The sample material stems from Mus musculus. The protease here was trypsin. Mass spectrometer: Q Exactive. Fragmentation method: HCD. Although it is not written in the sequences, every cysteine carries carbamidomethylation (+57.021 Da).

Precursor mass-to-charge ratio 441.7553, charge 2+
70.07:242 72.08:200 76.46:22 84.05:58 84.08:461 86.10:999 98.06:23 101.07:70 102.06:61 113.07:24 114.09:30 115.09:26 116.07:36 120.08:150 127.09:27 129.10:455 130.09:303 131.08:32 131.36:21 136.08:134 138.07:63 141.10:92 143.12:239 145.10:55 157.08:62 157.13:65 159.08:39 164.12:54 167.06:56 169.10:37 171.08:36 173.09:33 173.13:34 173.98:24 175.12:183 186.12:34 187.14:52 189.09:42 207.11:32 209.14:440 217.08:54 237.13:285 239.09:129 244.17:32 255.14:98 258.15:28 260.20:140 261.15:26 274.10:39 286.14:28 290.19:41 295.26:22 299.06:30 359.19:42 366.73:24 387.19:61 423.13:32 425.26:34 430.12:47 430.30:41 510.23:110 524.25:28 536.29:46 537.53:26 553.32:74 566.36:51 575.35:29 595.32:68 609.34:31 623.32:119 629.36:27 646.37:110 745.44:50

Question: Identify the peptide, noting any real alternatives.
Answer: HVTDGLLK (confident, 98%)

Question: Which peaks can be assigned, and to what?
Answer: 72.08 -> imm V; 84.08 -> imm K-NH3; 86.10 -> imm L/I; 129.10 -> y1-H2O; 130.09 -> y1-NH3; 209.14 -> a2; 237.13 -> b2; 260.20 -> y2; 274.10 -> internal TDG; 286.14 -> internal DGL; 387.19 -> internal TDGL; 430.30 -> y4; 510.23 -> b5; 595.32 -> a6; 623.32 -> b6; 646.37 -> y6; 745.44 -> y7

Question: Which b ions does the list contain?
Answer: b2, b5 and b6.

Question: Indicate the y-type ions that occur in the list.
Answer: y2, y4, y6 and y7.

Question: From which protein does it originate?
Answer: Sickle tail protein (Skt, A2AQ25), residues 820 to 827; number of other genes with the same peptide: 1.